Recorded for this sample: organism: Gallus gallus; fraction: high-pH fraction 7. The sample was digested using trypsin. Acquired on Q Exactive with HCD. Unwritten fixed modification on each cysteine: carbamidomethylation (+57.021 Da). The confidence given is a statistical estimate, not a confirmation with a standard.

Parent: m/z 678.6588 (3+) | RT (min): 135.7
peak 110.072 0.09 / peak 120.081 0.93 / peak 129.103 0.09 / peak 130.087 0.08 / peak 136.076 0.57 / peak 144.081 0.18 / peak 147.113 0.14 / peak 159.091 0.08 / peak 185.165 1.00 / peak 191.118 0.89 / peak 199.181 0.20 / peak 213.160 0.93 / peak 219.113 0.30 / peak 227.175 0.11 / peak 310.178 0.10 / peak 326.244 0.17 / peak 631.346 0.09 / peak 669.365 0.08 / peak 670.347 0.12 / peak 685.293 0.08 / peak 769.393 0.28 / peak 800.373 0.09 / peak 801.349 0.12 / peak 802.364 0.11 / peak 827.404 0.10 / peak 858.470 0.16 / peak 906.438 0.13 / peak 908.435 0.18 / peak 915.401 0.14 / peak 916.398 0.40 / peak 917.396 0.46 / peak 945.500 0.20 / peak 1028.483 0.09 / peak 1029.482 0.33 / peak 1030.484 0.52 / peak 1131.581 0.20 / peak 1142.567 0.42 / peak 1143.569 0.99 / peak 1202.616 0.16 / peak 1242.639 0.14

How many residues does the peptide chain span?
The peptide is 18 residues long.

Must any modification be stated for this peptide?
None to report.

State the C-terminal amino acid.
K = lysine.

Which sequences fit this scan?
{"AFYDPTHAWSGGLDQQLK": "99%"}

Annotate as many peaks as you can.
147.113 y1; 631.346 y5; 858.470 y8; 945.500 y9; 1131.581 y10; 1202.616 y11; 670.347 y12(2+); 769.393 y14(2+); 908.435 y16(2+); 219.113 b2; 129.103 y1-H2O; 130.087 y1-NH3; 191.118 a2; 110.072 immonium H; 120.081 immonium F; 136.076 immonium Y; 159.091 immonium W

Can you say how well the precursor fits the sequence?
Theoretical m/z = 678.6620, thus error = -4.8 ppm.

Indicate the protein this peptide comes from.
Mitotic checkpoint protein BUB3 (BUB3, A0A1L1RRQ2, Gallus gallus), residues 129 to 146 (shared; other genes: 1).